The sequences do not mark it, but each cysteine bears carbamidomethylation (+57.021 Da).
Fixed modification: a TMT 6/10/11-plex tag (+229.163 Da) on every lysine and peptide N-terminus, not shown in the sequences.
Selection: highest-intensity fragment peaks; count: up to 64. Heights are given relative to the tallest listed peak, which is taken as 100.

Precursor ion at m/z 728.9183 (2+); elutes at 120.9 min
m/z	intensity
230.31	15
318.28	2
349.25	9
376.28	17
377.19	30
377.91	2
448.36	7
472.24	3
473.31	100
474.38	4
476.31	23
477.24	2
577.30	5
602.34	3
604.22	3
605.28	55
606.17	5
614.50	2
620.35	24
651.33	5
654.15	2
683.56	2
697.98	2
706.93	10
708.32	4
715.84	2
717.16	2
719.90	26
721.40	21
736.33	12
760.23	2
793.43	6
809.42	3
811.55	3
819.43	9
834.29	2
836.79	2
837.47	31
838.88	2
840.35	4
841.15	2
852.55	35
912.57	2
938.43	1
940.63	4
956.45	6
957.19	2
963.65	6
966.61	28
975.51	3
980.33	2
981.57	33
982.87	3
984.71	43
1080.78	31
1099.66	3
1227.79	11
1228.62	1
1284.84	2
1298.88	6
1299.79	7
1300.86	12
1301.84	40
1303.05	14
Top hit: FVEMTFPK - 0.99
PTMs: only the fixed ones; Mass error: +1.3 ppm; Matched intensity: 70%; Bonds covered: 7 of 7; Source protein: Ankyrin repeat protein (PAPYR_10338, A0ABQ8U654); Protein positions: 1159-1166; Species: Paratrimastix pyriformis
Fragment ions:
m/z 349.25: a1
m/z 376.28: y1
m/z 377.19: b1
m/z 448.36: a2
m/z 473.31: y2
m/z 474.38: y2+i
m/z 476.31: b2
m/z 477.24: b2+i
m/z 577.30: a3
m/z 602.34: y3-H2O
m/z 605.28: b3
m/z 606.17: b3+i
m/z 620.35: y3
m/z 708.32: a4
m/z 719.90: prec-H2O(2+)
m/z 721.40: y4
m/z 736.33: b4
m/z 809.42: a5
m/z 819.43: b5-H2O
m/z 837.47: b5
m/z 852.55: y5
m/z 956.45: a6
m/z 963.65: y6-H2O
m/z 966.61: b6-H2O
m/z 981.57: y6
m/z 1080.78: y7

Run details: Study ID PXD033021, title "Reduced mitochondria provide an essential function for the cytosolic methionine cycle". The biological source of the sample is Paratrimastix pyriformis. Sample conditions: material: cells; tmt channels: differential centrifugation subcellular fractions (LOPIT). Peptides were generated by digestion with trypsin. The instrument was Orbitrap Fusion, and the fragmentation method was CID. Low-resolution MS/MS; allow 0.5 m/z on fragment masses.